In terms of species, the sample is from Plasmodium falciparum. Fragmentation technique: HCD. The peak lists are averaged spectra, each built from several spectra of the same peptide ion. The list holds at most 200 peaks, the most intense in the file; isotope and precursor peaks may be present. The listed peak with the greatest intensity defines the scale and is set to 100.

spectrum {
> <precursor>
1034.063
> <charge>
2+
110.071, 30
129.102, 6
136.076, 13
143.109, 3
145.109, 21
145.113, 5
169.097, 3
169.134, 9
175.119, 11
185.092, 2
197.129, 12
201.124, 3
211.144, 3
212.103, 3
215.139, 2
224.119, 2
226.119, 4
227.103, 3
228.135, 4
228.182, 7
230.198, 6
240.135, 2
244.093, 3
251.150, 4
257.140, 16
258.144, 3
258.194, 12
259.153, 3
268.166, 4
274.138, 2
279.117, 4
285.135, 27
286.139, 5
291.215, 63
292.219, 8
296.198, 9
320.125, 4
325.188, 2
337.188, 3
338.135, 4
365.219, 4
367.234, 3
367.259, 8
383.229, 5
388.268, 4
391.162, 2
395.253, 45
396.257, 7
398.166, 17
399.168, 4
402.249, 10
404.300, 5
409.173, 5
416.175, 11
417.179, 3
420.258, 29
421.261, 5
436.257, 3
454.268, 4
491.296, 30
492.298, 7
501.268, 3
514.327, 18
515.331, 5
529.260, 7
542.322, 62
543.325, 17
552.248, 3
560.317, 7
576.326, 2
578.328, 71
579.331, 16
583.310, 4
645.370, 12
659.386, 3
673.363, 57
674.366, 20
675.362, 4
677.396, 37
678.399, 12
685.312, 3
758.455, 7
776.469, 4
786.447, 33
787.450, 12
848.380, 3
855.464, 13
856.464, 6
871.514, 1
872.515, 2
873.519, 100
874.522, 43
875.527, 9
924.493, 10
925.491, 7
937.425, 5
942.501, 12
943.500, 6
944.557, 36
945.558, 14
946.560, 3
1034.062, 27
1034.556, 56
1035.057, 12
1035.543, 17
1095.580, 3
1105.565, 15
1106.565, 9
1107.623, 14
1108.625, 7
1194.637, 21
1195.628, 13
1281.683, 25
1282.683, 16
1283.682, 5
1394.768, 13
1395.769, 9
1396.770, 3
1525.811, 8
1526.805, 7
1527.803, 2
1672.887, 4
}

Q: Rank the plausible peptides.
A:
  [iTRAQ4plex]-IHFMLSSYAPVVSAEK[iTRAQ4plex] [99%]

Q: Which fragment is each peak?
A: 873.519 y7 | 578.328 y4 | 291.215 y1 | 542.322 b3 | 673.363 b4 | 1034.556 parent++ isotope | 395.253 b2 | 874.522 y7 isotope | 677.396 y5 | 944.557 y8 | 786.447 b5 | 110.071 imm. H | 491.296 y3 | 420.258 y2 | 1034.062 parent++ | 285.135 int. HF | 1281.683 y11 | 145.109 whole tag | 674.366 b4 isotope | 514.327 a3 | 1035.543 parent++ 3rd isotope | 543.325 b3 isotope | 257.140 int. HF-CO | 1282.683 y11 isotope | 579.331 y4 isotope | 1105.565 b8-H2O | 1107.623 y9 | 945.558 y8 isotope | 136.076 imm. Y | 1394.768 y12 | 855.464 b6-H2O | 258.194 b1 | 787.450 b5 isotope | 197.129 int. PV | 645.370 a4 | 1035.057 parent++ 2nd isotope | 678.399 y5 isotope | 942.501 b7-H2O | 416.175 int. HFM | 402.249 y2-H2O | 875.527 y7 2nd isotope | 169.134 int. PV-CO | 1395.769 y12 isotope | 296.198 int. PVV | 1106.565 b8-H2O isotope | 1525.811 y13 | 367.259 a2 | 292.219 y1 isotope | 1108.625 y9 isotope | 492.298 y3 isotope | 529.260 int. HFML | 560.317 y4-H2O | 1526.805 y13 isotope | 396.257 b2 isotope | 758.455 y6-H2O | 856.464 b6-H2O isotope | 943.500 b7-H2O isotope | 230.198 a1 | 286.139 int. HF isotope | 409.173 int. SSYA | 383.229 int. PVVS | 421.261 y2 isotope | 1283.682 y11 2nd isotope | 515.331 a3 isotope | 1672.887 y14 | 675.362 b4 2nd isotope | 338.135 int. SSY | 776.469 y6 | 320.125 int. SSY-H2O | 279.117 int. FM | 583.310 int. PVVSAE | 454.268 int. PVVSA | 268.166 int. APV | 201.124 int. LS | 946.560 y8 2nd isotope | 258.144 int. VSA | 1396.770 y12 2nd isotope | 169.097 int. AP | 417.179 int. HFM isotope | 367.234 int. APVV | 659.386 y5-H2O | 1527.803 y13 2nd isotope | 240.135 int. VSA-H2O

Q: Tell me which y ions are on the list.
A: y1, y2, y3, y4, y5, y6, y7, y8, y9, y11, y12, y13 and y14.